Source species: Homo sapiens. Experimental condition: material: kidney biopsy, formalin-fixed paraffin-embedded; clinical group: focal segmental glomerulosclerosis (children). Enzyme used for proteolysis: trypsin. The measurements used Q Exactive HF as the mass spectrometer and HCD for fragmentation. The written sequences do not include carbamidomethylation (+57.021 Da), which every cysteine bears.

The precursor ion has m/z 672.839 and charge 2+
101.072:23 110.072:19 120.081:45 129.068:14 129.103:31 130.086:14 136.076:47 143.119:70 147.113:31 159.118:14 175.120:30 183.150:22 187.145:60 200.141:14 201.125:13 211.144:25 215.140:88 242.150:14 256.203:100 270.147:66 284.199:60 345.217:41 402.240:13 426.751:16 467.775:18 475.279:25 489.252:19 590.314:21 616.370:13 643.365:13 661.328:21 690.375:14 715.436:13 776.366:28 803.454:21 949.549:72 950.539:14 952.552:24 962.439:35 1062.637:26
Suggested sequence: [+27.9949]-LQIWDTAGQER - moderate, 75%; or [+27.9949]-LQLWDTAGQER - very low, 10%
I/L variants: identical fragment masses.
Neutral mass: 1343.663 Da
Fragment ions (first sequence): {"175.120": "y1", "489.252": "y4", "661.328": "y6", "776.366": "y7", "962.439": "y8", "270.147": "b2", "242.150": "a2", "101.072": "Imm-Q"}